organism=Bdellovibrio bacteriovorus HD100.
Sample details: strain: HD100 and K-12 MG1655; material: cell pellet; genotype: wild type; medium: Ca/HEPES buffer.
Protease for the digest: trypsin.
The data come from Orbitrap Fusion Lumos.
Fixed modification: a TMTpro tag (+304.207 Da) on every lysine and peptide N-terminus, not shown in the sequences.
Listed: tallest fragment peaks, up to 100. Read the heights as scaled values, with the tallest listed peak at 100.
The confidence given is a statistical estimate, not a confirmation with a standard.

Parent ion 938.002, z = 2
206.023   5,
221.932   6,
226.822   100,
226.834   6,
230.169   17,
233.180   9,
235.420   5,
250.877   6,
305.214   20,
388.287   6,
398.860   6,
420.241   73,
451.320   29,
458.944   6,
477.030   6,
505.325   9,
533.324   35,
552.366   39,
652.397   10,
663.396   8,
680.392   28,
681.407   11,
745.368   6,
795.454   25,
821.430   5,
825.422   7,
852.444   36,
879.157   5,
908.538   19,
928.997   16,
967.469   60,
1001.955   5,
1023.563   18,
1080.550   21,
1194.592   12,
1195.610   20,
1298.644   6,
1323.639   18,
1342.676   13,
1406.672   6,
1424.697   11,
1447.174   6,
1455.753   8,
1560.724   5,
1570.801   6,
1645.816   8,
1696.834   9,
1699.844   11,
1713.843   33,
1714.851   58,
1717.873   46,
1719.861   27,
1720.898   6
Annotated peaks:
y1 +K 451.320
y2 +T 552.366
y3 +E 681.407
y4 +N 795.454
y5 +I 908.538
y6 +D 1023.563
y8 +GD 1195.610
y9 +F 1342.676
y10 +I 1455.753
b1 +D 420.241
b2 +I 533.324
b3 +F 680.392
b5 +GD 852.444
b6 +D 967.469
b7 +I 1080.550
b8 +N 1194.592
b9 +E 1323.639
b10 +T 1424.697
y3-H2O 663.396
b10-H2O 1406.672
a2 505.325
a3 652.397
prec-H2O 2+ 928.997
intact tag 305.214
Candidate sequences:
1. DIFGDDINETK: 99%
Molecular formula: C70[13C]14H133N15[15N]4O28 | Calculated mass: 1873.9919 Da | Bond coverage: 9 of 10 | Taxon: Bdellovibrio bacteriovorus | Observed mass: 1873.989 Da | Residues whose order the peaks leave open: G4-D5